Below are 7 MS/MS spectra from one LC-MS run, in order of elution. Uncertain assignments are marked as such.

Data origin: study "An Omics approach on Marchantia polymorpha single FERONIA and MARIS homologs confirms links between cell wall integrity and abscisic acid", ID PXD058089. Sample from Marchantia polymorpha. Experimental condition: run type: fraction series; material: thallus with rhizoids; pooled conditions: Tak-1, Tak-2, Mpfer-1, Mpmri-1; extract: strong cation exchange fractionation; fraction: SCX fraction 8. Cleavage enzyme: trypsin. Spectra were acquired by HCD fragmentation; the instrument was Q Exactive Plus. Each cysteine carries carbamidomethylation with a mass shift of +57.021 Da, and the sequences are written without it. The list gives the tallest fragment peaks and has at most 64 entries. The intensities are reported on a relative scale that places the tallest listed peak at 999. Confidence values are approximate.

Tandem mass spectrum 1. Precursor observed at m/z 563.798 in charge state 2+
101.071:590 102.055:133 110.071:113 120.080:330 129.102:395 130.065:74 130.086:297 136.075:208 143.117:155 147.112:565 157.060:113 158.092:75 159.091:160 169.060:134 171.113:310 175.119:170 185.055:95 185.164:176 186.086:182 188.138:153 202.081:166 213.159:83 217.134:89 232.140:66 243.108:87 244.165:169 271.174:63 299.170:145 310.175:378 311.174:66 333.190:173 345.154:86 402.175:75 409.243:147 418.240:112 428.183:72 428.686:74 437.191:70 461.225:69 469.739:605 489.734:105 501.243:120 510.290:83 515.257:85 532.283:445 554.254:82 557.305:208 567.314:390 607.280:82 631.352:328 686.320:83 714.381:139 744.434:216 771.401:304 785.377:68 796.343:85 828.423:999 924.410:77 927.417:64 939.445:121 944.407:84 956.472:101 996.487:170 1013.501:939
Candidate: IGQGGFGTVYK [near certain, 99%]
What each peak is:
101.071 590 immonium Q
102.055 133 ?
110.071 113 ?
120.080 330 immonium F
129.102 395 y1-H2O
130.065 74 ?
130.086 297 y1-NH3
136.075 208 immonium Y
143.117 155 a2
147.112 565 y1
157.060 113 ?
158.092 75 internal GQ-CO
159.091 160 ?
169.060 134 ?
171.113 310 b2
175.119 170 ?
185.055 95 ?
185.164 176 ?
186.086 182 internal GQ
188.138 153 ?
202.081 166 ?
213.159 83 ?
217.134 89 ?
232.140 66 ?
243.108 87 internal GQG
244.165 169 ?
271.174 63 a3
299.170 145 b3
310.175 378 y2
311.174 66 ?
333.190 173 ?
345.154 86 ?
402.175 75 ?
409.243 147 y3
418.240 112 ?
428.183 72 ?
428.686 74 ?
437.191 70 ?
461.225 69 ?
469.739 605 y9-H2O++
489.734 105 ?
501.243 120 ?
510.290 83 y4
515.257 85 ?
532.283 445 ?
554.254 82 ?
557.305 208 ?
567.314 390 y5
607.280 82 ?
631.352 328 ?
686.320 83 ?
714.381 139 y6
744.434 216 ?
771.401 304 y7
785.377 68 ?
796.343 85 ?
828.423 999 y8
924.410 77 ?
927.417 64 ?
939.445 121 y9-NH3
944.407 84 ?
956.472 101 y9
996.487 170 ?
1013.501 939 y10

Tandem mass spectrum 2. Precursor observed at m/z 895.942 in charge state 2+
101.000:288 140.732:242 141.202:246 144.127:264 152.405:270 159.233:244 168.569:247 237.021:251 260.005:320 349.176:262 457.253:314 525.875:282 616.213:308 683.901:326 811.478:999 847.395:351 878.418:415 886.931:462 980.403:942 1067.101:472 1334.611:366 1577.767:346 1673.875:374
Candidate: GRGGSTGYEDAVALPAGGR [toss-up, 60%] or other [toss-up, 40%]
What each peak is:
101.000 288 ?
140.732 242 ?
141.202 246 ?
144.127 264 ?
152.405 270 ?
159.233 244 ?
168.569 247 ?
237.021 251 ?
260.005 320 ?
349.176 262 ?
457.253 314 y5
525.875 282 ?
616.213 308 ?
683.901 326 ?
811.478 999 y9
847.395 351 ?
878.418 415 ?
886.931 462 parent-H2O++
980.403 942 b10
1067.101 472 ?
1334.611 366 b14
1577.767 346 y17
1673.875 374 ?

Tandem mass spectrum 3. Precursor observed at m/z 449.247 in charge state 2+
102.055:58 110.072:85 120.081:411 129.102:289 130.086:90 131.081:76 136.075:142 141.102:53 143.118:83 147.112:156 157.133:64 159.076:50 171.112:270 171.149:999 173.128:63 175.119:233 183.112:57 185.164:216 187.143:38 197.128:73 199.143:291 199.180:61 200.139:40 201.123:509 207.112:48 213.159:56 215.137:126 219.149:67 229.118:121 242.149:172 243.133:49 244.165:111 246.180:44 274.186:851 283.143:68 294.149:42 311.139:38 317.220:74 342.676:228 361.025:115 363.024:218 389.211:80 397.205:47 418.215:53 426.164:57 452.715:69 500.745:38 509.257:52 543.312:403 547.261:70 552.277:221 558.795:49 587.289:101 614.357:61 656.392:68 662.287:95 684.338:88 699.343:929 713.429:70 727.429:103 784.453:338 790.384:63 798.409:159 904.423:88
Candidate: VVFYDVR [near certain, 99%]
What each peak is:
102.055 58 ?
110.072 85 ?
120.081 411 immonium F
129.102 289 ?
130.086 90 ?
131.081 76 ?
136.075 142 immonium Y
141.102 53 ?
143.118 83 ?
147.112 156 ?
157.133 64 ?
159.076 50 ?
171.112 270 ?
171.149 999 a2
173.128 63 ?
175.119 233 y1
183.112 57 ?
185.164 216 ?
187.143 38 ?
197.128 73 ?
199.143 291 b2
199.180 61 ?
200.139 40 ?
201.123 509 ?
207.112 48 ?
213.159 56 ?
215.137 126 ?
219.149 67 ?
229.118 121 ?
242.149 172 ?
243.133 49 ?
244.165 111 ?
246.180 44 ?
274.186 851 y2
283.143 68 internal FY-CO
294.149 42 ?
311.139 38 internal FY
317.220 74 ?
342.676 228 ?
361.025 115 ?
363.024 218 ?
389.211 80 y3
397.205 47 ?
418.215 53 ?
426.164 57 internal FYD
452.715 69 ?
500.745 38 ?
509.257 52 ?
543.312 403 ?
547.261 70 ?
552.277 221 y4
558.795 49 ?
587.289 101 ?
614.357 61 ?
656.392 68 ?
662.287 95 ?
684.338 88 ?
699.343 929 y5
713.429 70 ?
727.429 103 ?
784.453 338 ?
790.384 63 ?
798.409 159 y6
904.423 88 ?

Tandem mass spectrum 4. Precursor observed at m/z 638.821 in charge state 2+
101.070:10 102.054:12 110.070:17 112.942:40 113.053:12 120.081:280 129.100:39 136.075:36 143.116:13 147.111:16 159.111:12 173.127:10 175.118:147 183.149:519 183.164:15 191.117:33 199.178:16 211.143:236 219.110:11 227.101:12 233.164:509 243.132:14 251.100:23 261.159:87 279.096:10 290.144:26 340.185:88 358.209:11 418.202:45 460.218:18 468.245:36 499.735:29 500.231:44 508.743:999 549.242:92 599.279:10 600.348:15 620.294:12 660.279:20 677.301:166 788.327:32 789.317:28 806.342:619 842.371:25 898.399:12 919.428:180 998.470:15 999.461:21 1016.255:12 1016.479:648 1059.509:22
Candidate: FIPIEQMQDR [near certain, 99%]
What each peak is:
101.070 10 immonium Q
102.054 12 immonium E
110.070 17 ?
112.942 40 ?
113.053 12 ?
120.081 280 immonium F
129.100 39 ?
136.075 36 ?
143.116 13 ?
147.111 16 ?
159.111 12 ?
173.127 10 ?
175.118 147 y1
183.149 519 internal IP-CO
183.164 15 ?
191.117 33 ?
199.178 16 ?
211.143 236 internal IP
219.110 11 ?
227.101 12 ?
233.164 509 a2
243.132 14 internal IE
251.100 23 ?
261.159 87 b2
279.096 10 ?
290.144 26 y2
340.185 88 internal PIE
358.209 11 b3
418.202 45 y3
460.218 18 y7++
468.245 36 internal PIEQ
499.735 29 y8-H2O++
500.231 44 y8-NH3++
508.743 999 y8++
549.242 92 y4
599.279 10 internal PIEQM
600.348 15 ?
620.294 12 ?
660.279 20 y5-NH3
677.301 166 y5
788.327 32 y6-H2O
789.317 28 y6-NH3
806.342 619 y6
842.371 25 ?
898.399 12 ?
919.428 180 y7
998.470 15 y8-H2O
999.461 21 y8-NH3
1016.255 12 ?
1016.479 648 y8
1059.509 22 ?

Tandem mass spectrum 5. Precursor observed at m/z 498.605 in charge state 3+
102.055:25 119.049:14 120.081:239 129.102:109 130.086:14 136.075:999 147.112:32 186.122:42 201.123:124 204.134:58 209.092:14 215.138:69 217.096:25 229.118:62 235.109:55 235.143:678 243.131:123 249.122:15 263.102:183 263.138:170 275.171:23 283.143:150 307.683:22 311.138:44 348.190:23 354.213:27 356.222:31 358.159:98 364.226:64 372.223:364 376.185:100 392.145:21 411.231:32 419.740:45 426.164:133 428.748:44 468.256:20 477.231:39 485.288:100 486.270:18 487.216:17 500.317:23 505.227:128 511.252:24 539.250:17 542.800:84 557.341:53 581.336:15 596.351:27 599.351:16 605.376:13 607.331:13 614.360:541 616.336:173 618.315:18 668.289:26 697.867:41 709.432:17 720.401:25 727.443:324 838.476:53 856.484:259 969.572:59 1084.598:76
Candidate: VYFDIEIGGKPAGK [near certain, 99%]
What each peak is:
102.055 25 immonium E
119.049 14 ?
120.081 239 immonium F
129.102 109 y1-H2O
130.086 14 y1-NH3
136.075 999 immonium Y
147.112 32 y1
186.122 42 y2-H2O
201.123 124 internal DI-CO
204.134 58 y2
209.092 14 ?
215.138 69 internal IE-CO
217.096 25 ?
229.118 62 internal DI
235.109 55 internal FD-CO
235.143 678 a2
243.131 123 internal IE
249.122 15 ?
263.102 183 internal FD
263.138 170 b2
275.171 23 y3
283.143 150 internal YF-CO
307.683 22 y7++
311.138 44 internal YF
348.190 23 ?
354.213 27 y4-H2O
356.222 31 ?
358.159 98 internal DIE
364.226 64 y8++
372.223 364 y4
376.185 100 internal FDI
392.145 21 ?
411.231 32 ?
419.740 45 y9-H2O++
426.164 133 internal YFD
428.748 44 y9++
468.256 20 ?
477.231 39 ?
485.288 100 y10++
486.270 18 ?
487.216 17 ?
500.317 23 y5
505.227 128 internal FDIE
511.252 24 ?
539.250 17 internal YFDI
542.800 84 y11++
557.341 53 y6
581.336 15 ?
596.351 27 ?
599.351 16 ?
605.376 13 ?
607.331 13 y12-H2O++
614.360 541 y7
616.336 173 y12++
618.315 18 ?
668.289 26 ?
697.867 41 y13++
709.432 17 ?
720.401 25 ?
727.443 324 y8
838.476 53 y9-H2O
856.484 259 y9
969.572 59 y10
1084.598 76 y11

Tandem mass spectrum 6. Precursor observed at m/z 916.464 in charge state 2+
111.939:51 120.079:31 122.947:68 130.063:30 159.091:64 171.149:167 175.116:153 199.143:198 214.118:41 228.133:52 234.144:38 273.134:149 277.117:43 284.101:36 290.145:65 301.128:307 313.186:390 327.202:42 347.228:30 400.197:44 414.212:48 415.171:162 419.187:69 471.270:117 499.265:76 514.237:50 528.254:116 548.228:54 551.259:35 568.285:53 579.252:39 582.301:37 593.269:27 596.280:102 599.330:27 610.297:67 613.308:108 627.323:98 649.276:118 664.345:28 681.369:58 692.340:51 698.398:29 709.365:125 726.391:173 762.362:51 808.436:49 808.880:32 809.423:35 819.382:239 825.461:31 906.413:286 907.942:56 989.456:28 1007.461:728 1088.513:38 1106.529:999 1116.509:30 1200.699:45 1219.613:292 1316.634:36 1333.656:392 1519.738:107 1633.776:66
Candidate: VVNWNIVTSGLTEEDR [near certain, 99%]
What each peak is:
111.939 51 ?
120.079 31 ?
122.947 68 ?
130.063 30 ?
159.091 64 immonium W
171.149 167 a2
175.116 153 y1
199.143 198 b2
214.118 41 internal VN
228.133 52 internal NI
234.144 38 ?
273.134 149 internal NW-CO
277.117 43 ?
284.101 36 ?
290.145 65 y2
301.128 307 internal NW
313.186 390 b3
327.202 42 internal NIV
347.228 30 ?
400.197 44 internal VNW
414.212 48 internal WNI
415.171 162 internal NWN
419.187 69 y3
471.270 117 a4
499.265 76 b4
514.237 50 internal VNWN
528.254 116 internal NWNI
548.228 54 y4
551.259 35 ?
568.285 53 ?
579.252 39 ?
582.301 37 ?
593.269 27 ?
596.280 102 b5-NH3
599.330 27 ?
610.297 67 ?
613.308 108 b5
627.323 98 ?
649.276 118 y5
664.345 28 ?
681.369 58 ?
692.340 51 ?
698.398 29 a6
709.365 125 b6-NH3
726.391 173 b6
762.362 51 y6
808.436 49 b7-NH3
808.880 32 y14-NH3++
809.423 35 ?
819.382 239 y7
825.461 31 b7
906.413 286 y8
907.942 56 parent-NH3++
989.456 28 y9-H2O
1007.461 728 y9
1088.513 38 y10-H2O
1106.529 999 y10
1116.509 30 ?
1200.699 45 ?
1219.613 292 y11
1316.634 36 y12-NH3
1333.656 392 y12
1519.738 107 y13
1633.776 66 y14

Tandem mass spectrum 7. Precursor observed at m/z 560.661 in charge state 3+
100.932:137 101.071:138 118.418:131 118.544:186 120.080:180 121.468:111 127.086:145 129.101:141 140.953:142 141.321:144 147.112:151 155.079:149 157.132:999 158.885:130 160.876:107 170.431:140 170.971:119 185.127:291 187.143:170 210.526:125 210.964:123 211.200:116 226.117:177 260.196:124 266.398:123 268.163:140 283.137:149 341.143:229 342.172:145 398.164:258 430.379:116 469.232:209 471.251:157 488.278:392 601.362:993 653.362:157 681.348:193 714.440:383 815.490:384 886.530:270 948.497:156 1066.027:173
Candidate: AIGPQDVLATLLNNLK [near certain, 99%]
What each peak is:
100.932 137 ?
101.071 138 immonium Q
118.418 131 ?
118.544 186 ?
120.080 180 ?
121.468 111 ?
127.086 145 internal GP-CO
129.101 141 y1-H2O
140.953 142 ?
141.321 144 ?
147.112 151 y1
155.079 149 internal GP
157.132 999 a2
158.885 130 ?
160.876 107 ?
170.431 140 ?
170.971 119 ?
185.127 291 b2
187.143 170 ?
210.526 125 ?
210.964 123 ?
211.200 116 ?
226.117 177 internal PQ
260.196 124 y2
266.398 123 ?
268.163 140 internal IGP
283.137 149 internal GPQ
341.143 229 internal PQD
342.172 145 internal LNN
398.164 258 internal GPQD
430.379 116 ?
469.232 209 ?
471.251 157 y4-NH3
488.278 392 y4
601.362 993 y5
653.362 157 ?
681.348 193 b7
714.440 383 y6
815.490 384 y7
886.530 270 y8
948.497 156 b10-H2O
1066.027 173 ?